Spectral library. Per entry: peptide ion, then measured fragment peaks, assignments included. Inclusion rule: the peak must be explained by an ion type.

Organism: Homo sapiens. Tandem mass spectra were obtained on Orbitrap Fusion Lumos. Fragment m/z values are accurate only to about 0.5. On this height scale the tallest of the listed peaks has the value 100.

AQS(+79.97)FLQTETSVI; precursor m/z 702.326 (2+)
132.14 48 y1+
200.09 50 b2+
213.17 32 y2-H2O+
231.18 98 y2+
269.12 43 b3-H3PO4+
367.16 28 b3+
401.22 28 y4-H2O+
416.24 94 b4-H3PO4+
529.32 100 b5-H3PO4+
599.35 26 a5+
627.32 48 b5+
653.49 34 precursor-H3PO4++
657.44 96 b6-H3PO4+
755.40 58 b6+
758.43 49 b7-H3PO4+
838.40 43 b7-H2O+
856.42 31 b7+
887.48 39 b8-H3PO4+
985.49 24 b8+
1037.61 33 y9+
1075.67 22 b10-H3PO4+
1155.58 22 b10-H2O+
Estimated confidence: very strong

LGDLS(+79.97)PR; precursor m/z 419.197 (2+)
143.14 27 a2+
171.08 23 b2+
175.12 30 y1+
255.18 8 y2-NH3+
272.20 51 y2+
286.20 11 b3+
341.18 11 y3-H3PO4+
370.36 23 precursor-H3PO4++
439.35 7 y3+
454.26 42 y4-H3PO4+
455.30 15 y4-H3PO4+ isotope
569.29 36 y5-H3PO4+
570.35 11 y5-H3PO4+ isotope
626.34 100 y6-H3PO4+
627.32 31 y6-H3PO4+ isotope
667.26 7 y5+
724.31 26 y6+
725.36 8 y6+ isotope
Estimated confidence: strong

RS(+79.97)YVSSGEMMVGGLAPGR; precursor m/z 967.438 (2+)
175.15 2 y1+
226.25 2 b2-H3PO4+
312.19 3 y3-NH3+
324.16 2 b2+
329.23 4 y3+
389.23 3 b3-H3PO4+
586.33 2 b4+
918.54 100 precursor-H3PO4++
958.66 4 precursor-H2O++
988.64 2 y10+
1348.84 3 y14+
Estimated confidence: very strong